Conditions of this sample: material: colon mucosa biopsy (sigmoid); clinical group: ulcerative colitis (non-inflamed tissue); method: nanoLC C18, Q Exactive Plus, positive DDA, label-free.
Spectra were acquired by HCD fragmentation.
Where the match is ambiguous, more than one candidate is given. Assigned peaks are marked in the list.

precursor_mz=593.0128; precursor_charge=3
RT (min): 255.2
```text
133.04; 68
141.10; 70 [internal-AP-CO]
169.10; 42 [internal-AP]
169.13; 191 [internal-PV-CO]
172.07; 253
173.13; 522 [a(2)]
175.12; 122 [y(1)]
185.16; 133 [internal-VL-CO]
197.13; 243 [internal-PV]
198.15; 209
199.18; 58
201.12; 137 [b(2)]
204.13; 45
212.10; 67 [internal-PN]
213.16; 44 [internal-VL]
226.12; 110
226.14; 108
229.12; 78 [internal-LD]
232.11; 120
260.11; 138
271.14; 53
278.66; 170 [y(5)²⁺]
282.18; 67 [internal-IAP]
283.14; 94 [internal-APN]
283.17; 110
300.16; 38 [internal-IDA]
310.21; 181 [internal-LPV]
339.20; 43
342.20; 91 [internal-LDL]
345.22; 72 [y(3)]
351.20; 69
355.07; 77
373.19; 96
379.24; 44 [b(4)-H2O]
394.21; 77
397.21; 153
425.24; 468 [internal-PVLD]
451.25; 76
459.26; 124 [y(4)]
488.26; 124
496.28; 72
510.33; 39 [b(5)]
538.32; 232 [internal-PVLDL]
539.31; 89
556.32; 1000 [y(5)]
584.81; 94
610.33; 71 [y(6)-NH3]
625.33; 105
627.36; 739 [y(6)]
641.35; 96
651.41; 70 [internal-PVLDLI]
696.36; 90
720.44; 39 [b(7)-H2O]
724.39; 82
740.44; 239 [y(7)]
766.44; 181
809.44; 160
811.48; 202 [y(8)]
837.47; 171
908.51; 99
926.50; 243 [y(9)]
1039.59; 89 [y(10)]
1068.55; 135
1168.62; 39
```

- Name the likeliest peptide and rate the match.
  1. SLPVLDLIDAIAPNAVR 0.99

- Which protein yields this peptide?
  Plastin-1 (PLS1, Q14651), residues 550 to 566.